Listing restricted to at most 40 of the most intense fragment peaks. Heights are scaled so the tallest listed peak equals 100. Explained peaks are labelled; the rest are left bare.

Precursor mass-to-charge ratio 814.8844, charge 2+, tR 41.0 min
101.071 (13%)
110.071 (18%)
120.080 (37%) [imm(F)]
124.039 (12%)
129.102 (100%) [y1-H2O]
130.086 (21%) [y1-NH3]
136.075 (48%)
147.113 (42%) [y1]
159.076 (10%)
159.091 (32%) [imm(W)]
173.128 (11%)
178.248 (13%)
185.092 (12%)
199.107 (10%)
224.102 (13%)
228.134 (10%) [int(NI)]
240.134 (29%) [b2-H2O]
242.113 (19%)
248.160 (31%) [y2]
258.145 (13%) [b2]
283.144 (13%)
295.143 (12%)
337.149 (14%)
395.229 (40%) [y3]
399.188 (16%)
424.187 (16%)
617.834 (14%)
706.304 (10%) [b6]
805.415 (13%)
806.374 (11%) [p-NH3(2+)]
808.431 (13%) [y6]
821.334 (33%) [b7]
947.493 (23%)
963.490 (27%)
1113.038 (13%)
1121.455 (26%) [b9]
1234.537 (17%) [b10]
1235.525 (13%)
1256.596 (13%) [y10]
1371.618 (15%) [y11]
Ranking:
- KEDVM[+31.9898]ADWNIFTK: fairly confident, 85%
PTMs: dioxidation on M5; Chemical formula: C72H109N17O24S; Intensity explained: 58%; Bond coverage: 8 of 12; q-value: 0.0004

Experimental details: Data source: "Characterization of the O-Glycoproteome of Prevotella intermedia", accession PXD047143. This sample is of Prevotella intermedia ATCC 25611 = DSM 20706 origin. Recorded for this sample: strain: ATCC 25611. Digest: trypsin. Recorded on Orbitrap Fusion Lumos.